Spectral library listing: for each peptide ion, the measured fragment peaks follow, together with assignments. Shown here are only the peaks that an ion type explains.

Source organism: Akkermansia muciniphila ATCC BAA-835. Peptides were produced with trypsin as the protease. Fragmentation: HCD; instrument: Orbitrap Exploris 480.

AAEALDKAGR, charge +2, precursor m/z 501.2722
"102.0550","19" [imm(E)]|"115.0865","57" [a2+]|"143.0814","67" [b2+]|"173.0922","8" [int AE-CO]|"175.1190","14" [y1+]|
"201.0874","22" [int AE]|"232.1404","8" [y2+]|"244.1300","7" [a3+]|"272.1242","56" [b3+]|"273.6506","3" [y5++]|
"303.1778","22" [y3+]|"330.1955","16" [y6++]|"343.1620","34" [b4+]|"365.7142","50" [y7++]|"385.2097","4" [int AEAL]|
"421.2298","50" [y8-H2O++]|"430.2357","51" [y8++]|"431.2723","60" [y4+]|"465.7542","64" [y9++]|"492.2674","12" [p-H2O++]|
"546.2989","100" [y5+]|"659.3833","92" [y6+]|"713.3893","4" [y7-NH3+]|"730.4200","96" [y7+]|"841.4531","12" [y8-H2O+]|
"859.4645","64" [y8+]
Conf.: confident, 99%

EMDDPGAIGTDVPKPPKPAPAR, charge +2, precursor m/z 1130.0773
"175.1193","2" [y1+]|"226.1196","2" [int PGA]|"226.1541","2" [int PK]|"339.2038","2" [int PGAI]|"341.1459","1" [int DPGA]|
"343.2110","3" [y3+]|"473.1355","2" [b4-H2O+]|"491.1454","2" [b4+]|"511.2999","11" [y5+]|"579.3627","1" [y11++]|
"627.2082","4" [b6-H2O+]|"645.2186","2" [b6+]|"698.2421","4" [b7-H2O+]|"715.9117","4" [y14++]|"716.2586","12" [b7+]|
"736.4445","3" [y7+]|"772.4580","3" [y15++]|"807.9704","2" [y16++]|"808.4781","2" [y16++ isotope]|"811.3300","2" [b8-H2O+]|
"829.3391","14" [b8+]|"833.4996","35" [y8+]|"836.4811","1" [y17++]|"876.0012","3" [y18-H2O++]|"876.5023","5" [y18-NH3++]|
"885.0101","80" [y18++]|"885.5080","100" [y18++ isotope]|"886.3631","2" [b9+]|"934.0180","1" [y19-NH3++]|"942.5250","10" [y19++]|
"943.0228","13" [y19++ isotope]|"987.4168","1" [b10+]|"1000.0407","3" [y20++]|"1058.6478","29" [y10+]|"1102.4301","4" [b11+]|
"1121.0819","15" [p-H2O++]|"1121.5715","34" [p-NH3++]|"1157.7170","15" [y11+]|"1183.4969","2" [b12-H2O+]|"1201.5024","6" [b12+]|
"1272.7491","4" [y12+]|"1373.7942","3" [y13+]|"1430.8145","17" [y14+]|"1543.9092","5" [y15+]
Conf.: confident, 99%

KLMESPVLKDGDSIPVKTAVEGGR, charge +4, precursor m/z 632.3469
"169.1336","18" [int PV-CO]|"175.1198","7" [y1+]|"197.1289","13" [int PV]|"217.1370","9" [int LM-CO]|"242.1865","14" [b2+]|
"245.1319","6" [int LM]|"289.1619","15" [y3+]|"325.2236","14" [int PVK]|"375.1148","7" [int DGDS]|"409.2310","21" [y8++]|
"418.2042","20" [y4+]|"498.2858","7" [y10-H2O++]|"502.2734","6" [b4+]|"507.2912","65" [y10++]|"517.2733","30" [y5+]|
"543.6254","9" [y16+++]|"588.3100","46" [y6+]|"589.3058","33" [b5+]|"607.3491","11" [y12++]|"627.8388","7" [p-H2O++++]|
"628.0916","21" [p-NH3++++]|"628.3408","31" [p-NH3++++ isotope]|"646.6967","12" [y19+++]|"657.3389","14" [b12++]|"671.3490","8" [y7-H2O+]|
"675.7084","11" [y20+++]|"689.3582","100" [y7+]|"693.3718","17" [y14++]|"700.8582","12" [b13++]|"718.7219","6" [y21+++]|
"748.3997","8" [b14-H2O++]|"750.8868","44" [y15++]|"757.4041","24" [b14++]|"762.4001","39" [y22+++]|"785.4236","32" [b7+]|
"799.4438","6" [y8-H2O+]|"800.0986","24" [y23+++]|"805.9277","7" [b15++]|"814.9347","31" [y16++]|"817.4530","43" [y8+]|
"855.4588","7" [b16++]|"871.4823","17" [y17++]|"898.5098","30" [b8+]|"916.5231","14" [y9+]|"969.5342","11" [y19++]|
"1013.5718","64" [y10+]
Conf.: confident, 99%

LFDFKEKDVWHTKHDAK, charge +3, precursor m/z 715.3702
"110.0713","20" [imm(H)]|"120.0808","57" [imm(F)]|"129.1022","95" [y1-H2O+]|"130.0862","19" [y1-NH3+]|"147.1127","38" [y1+]|
"159.0915","11" [imm(W)]|"200.1395","10" [y2-H2O+]|"218.1501","100" [y2+]|"233.1648","87" [a2+]|"253.0933","11" [int HD]|
"261.1597","30" [b2+]|"333.1766","19" [y3+]|"376.1874","51" [b3+]|"409.7191","11" [y7-H2O++]|"418.7226","31" [y7++]|
"470.2359","29" [y4+]|"511.7619","12" [y8++]|"561.2957","28" [y9++]|"590.3094","21" [y14+++]|"598.3307","20" [y5+]|
"628.6507","27" [y15+++]|"677.6763","34" [y16+++]|"678.0092","57" [y16+++ isotope]|"682.8573","13" [y11++]|"683.3563","14" [y11++ isotope]|
"699.3801","48" [y6+]|"709.3650","57" [p-H2O+++]|"723.3671","16" [b11++]|"738.3727","19" [y12-H2O++]|"747.3810","30" [y12++]|
"780.3891","12" [b6+]|"802.9182","10" [y13-NH3++]|"811.4252","29" [y13++]|"811.9236","34" [y13++ isotope]|"836.4378","40" [y7+]|
"876.4535","15" [y14-NH3++]|"884.9622","37" [y14++]|"897.4629","15" [b14-H2O++]|"933.4731","25" [y15-H2O++]|"942.4755","76" [y15++]|
"954.9745","10" [b15-H2O++]|"963.9794","54" [b15++]|"964.4806","82" [b15++ isotope]|"999.5030","21" [b16++]|"1016.0143","19" [y16++]|
"1022.5115","16" [y8+]|"1023.5107","27" [b8+]|"1122.5795","17" [b9+]
Conf.: confident, 99%

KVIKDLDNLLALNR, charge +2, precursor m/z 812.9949
"175.1191","24" [y1+]|"211.1441","56" [b2-NH3+]|"228.1706","9" [b2+]|"313.2596","9" [a3+]|"323.2450","10" [b3-H2O+]|
"324.2284","24" [b3-NH3+]|"341.2560","27" [b3+]|"402.2493","9" [y3+]|"469.3497","19" [b4+]|"473.2841","22" [y4+]|
"566.3692","10" [b5-H2O+]|"584.3824","9" [b5+]|"642.8669","24" [y11++]|"748.9448","19" [y13++]|"803.9915","16" [p-H2O++]|
"804.4813","37" [p-NH3++]|"928.5228","33" [y8+]|"1041.6079","43" [y9+]|"1156.6328","100" [y10+]|"1284.7253","73" [y11+]
Conf.: confident, 99%